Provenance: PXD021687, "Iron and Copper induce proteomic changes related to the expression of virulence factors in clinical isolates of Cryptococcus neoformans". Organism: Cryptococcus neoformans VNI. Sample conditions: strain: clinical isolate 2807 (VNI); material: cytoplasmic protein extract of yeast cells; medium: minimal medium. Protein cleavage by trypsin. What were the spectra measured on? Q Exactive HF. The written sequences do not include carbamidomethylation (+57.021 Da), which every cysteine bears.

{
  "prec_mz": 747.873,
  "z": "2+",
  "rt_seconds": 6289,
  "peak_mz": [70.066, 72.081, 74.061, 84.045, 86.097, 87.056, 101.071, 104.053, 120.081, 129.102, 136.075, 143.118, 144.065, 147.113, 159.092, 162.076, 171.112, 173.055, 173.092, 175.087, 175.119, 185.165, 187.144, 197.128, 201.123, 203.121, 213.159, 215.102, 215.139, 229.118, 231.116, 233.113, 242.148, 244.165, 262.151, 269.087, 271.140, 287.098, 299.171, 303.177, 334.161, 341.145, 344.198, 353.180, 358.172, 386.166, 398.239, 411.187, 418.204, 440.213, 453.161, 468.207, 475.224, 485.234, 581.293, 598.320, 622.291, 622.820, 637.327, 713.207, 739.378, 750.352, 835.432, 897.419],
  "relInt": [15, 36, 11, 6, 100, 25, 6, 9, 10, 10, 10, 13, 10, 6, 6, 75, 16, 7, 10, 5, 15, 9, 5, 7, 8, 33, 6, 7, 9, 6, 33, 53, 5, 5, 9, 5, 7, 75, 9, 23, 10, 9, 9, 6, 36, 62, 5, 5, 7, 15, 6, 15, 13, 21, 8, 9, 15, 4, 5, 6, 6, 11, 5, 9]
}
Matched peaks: 175.12 y1; 303.18 y2; 418.20 y3; 475.22 y4; 622.29 y5; 750.35 y6; 897.42 y7; 173.06 b2; 287.10 b3; 386.17 b4; 485.23 b5; 598.32 b6; 269.09 b3-H2O; 468.21 b5-NH3; 581.29 b6-NH3; 358.17 a4; 185.17 int VL-CO; 213.16 int VL; 271.14 int GNV; 72.08 Imm-V; 84.05 Imm-Q-NH3; 86.10 Imm-L/I; 87.06 Imm-N; 101.07 Imm-Q; 120.08 Imm-F
Best match: DGNVVLFQFGDQR, 0.99
PTMs: none | Calculated monoisotopic mass: 1493.7263 Da | Cleavages seen: 11 of 12 | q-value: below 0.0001 | Protein match: Dipeptidyl aminopeptidase (CNAG_06416, J9W104) | Species: Cryptococcus neoformans | Precursor neutral mass: 1493.731 Da | Residues whose order the peaks leave open: D1-G2